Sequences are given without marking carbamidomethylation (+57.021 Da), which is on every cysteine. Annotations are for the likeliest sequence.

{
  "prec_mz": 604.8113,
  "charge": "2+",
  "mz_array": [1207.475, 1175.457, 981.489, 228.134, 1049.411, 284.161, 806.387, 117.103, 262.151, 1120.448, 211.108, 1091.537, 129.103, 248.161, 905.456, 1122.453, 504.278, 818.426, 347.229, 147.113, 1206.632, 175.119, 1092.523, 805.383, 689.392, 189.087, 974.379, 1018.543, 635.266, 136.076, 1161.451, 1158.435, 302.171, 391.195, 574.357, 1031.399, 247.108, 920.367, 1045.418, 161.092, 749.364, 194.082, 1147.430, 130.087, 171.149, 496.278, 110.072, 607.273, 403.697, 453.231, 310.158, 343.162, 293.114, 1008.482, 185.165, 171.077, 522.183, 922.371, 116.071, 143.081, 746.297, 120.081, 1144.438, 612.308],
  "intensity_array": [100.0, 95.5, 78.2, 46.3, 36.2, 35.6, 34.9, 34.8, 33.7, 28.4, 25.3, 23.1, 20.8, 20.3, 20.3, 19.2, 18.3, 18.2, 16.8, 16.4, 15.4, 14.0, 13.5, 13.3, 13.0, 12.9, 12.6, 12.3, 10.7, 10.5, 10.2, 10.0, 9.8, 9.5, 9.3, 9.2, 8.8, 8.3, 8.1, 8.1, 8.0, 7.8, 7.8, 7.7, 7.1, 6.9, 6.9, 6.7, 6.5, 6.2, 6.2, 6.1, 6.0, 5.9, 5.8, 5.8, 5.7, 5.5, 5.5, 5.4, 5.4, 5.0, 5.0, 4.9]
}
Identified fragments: 147.113 is y1; 248.161 is y2; 347.229 is y3; 574.357 is y5; 818.426 is y7; 981.489 is y8; 228.134 is b2; 391.195 is b3; 635.266 is b5; 129.103 is y1-H2O; 130.087 is y1-NH3; 1091.537 is y9-H2O; 1092.523 is y9-NH3; 211.108 is b2-NH3; 607.273 is a5; 343.162 is int(DNI); 522.183 is int(YEDN); 136.076 is Imm-Y
First choice: VQYEDNIVTK (almost certain, 99%)
Mods: none
Theoretical neutral mass: 1207.6085 Da
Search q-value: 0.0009
Cleavage: one end was not made by the enzyme
Order not fixed by the main ion series: V1-Q2, E4-D5, N6-I7

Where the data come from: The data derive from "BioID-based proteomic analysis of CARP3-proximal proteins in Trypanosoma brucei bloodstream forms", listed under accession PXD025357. Species of origin: Trypanosoma brucei. Experimental condition: material: cells; time: bloodstream form. Protein cleavage by trypsin. The instrument used was Q Exactive. Fragment peaks have been charge-reduced to 1+ wherever their charge could be determined.